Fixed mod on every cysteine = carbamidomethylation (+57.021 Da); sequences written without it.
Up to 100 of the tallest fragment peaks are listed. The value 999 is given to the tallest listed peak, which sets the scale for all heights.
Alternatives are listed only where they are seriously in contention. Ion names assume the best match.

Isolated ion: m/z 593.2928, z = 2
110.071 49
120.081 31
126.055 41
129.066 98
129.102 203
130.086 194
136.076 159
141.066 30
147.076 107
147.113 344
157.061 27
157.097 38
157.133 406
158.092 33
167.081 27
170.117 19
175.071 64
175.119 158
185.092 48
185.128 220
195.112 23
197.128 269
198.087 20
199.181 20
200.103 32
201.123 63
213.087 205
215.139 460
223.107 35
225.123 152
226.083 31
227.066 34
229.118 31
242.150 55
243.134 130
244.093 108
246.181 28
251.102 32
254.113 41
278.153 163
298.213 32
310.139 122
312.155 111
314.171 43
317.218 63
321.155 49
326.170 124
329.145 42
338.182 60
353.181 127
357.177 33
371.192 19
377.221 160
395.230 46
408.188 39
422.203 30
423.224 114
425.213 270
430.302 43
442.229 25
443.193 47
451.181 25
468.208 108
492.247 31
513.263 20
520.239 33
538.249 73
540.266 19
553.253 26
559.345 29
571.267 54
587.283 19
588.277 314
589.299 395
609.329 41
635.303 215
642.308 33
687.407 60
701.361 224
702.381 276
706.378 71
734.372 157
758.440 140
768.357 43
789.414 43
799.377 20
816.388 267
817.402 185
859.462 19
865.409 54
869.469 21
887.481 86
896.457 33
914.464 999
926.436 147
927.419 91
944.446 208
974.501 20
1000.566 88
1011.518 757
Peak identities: 147.113 y1, 278.153 y2, 377.221 y3, 492.247 y4, 589.299 y5, 702.381 y6, 817.402 y7, 914.464 y8, 1011.518 y9, 175.071 b2, 129.102 y1-H2O, 130.086 y1-NH3, 896.457 y8-H2O, 157.061 b2-H2O, 254.113 b3-H2O, 147.076 a2, 310.139 internal-PPD, 312.155 internal-PDV, 326.170 internal-PDL, 423.224 internal-PPDL, 443.193 internal-PDVM, 538.249 internal-PDLPD, 635.303 internal-PPDLPD
Putative peptide: SSPPDLPDVMK
P(correct): 0.99
Could also be: n/a
Mods: none
Precursor mass error: -3.1 ppm
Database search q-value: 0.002
Measured neutral mass: 1184.571 Da

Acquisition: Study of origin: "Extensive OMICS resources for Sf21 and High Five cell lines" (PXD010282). The study's record names Spodoptera frugiperda and Trichoplusia ni. Experimental condition: strain: Sf21; material: cells; extract: tryptic peptides, high pH reversed-phase prefractionated; method: MaxQuant Andromeda peak list, HCD FTMS. Peptides were generated by digestion with trypsin. Fragment m/z values are singly charged equivalents where a charge could be assigned, and as recorded otherwise.